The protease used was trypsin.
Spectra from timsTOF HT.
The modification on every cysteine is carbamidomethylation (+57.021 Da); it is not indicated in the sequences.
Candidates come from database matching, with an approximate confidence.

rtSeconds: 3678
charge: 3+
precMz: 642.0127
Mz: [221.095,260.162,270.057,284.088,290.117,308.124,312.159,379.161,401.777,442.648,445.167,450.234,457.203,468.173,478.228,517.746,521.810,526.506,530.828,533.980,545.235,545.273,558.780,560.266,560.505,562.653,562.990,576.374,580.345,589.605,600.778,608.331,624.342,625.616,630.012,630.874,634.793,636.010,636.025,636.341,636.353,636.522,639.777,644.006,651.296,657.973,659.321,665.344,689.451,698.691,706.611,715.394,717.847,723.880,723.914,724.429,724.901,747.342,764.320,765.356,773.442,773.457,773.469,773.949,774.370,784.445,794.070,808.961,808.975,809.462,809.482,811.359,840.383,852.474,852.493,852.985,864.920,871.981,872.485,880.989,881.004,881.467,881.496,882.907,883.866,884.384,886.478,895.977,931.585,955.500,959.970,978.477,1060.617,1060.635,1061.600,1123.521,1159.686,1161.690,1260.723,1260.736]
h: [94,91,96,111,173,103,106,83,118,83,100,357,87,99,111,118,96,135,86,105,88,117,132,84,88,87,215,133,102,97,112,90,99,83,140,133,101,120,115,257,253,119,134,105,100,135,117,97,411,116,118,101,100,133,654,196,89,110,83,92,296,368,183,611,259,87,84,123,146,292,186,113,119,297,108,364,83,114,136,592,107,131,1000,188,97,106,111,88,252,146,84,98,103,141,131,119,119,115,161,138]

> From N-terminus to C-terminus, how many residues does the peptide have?
The peptide has 17 residues.

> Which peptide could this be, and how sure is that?
YGSAVWTVEEIITLSKK
Estimated confidence: 99%
Also possible: none found

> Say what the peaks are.
- 881.496: y16^2 iso1
- 723.914: y12^2
- 880.989: y16^2
- 689.451: y6
- 450.234: a5
- 852.474: y15^2
- 773.442: y13^2
- 636.341: parent-NH3^3
- 931.585: y8
- 290.117: b3-H2O
- 1260.736: y11
- 872.485: y16-NH3^2
- 576.374: y5
- 630.874: y11^2
- 808.961: y14^2
- 636.010: parent-H2O^3
- 1159.686: y10
- 401.777: y7^2
- 871.981: y16-H2O^2
- 478.228: b5
- 747.342: b7-H2O
- 308.124: b3
- 1060.617: y9
- 580.345: y10^2
- 715.394: y12-NH3^2
- 521.810: y9-H2O^2
- 221.095: b2
- 765.356: b7
- 379.161: b4

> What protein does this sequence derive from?
Exosome complex component Rrp42 (NEF87_002549, A0ABY6HUP0), residues 236 to 252.

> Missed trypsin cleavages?
Missed after K16; count 1.

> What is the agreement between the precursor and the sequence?
Compared with the calculated m/z (642.0191), the error amounts to -9.9 ppm.

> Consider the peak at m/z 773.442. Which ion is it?
m/z 773.442 represents y13^2, namely the last 13 residues (VWTVEEIITLSKK), charge 2+.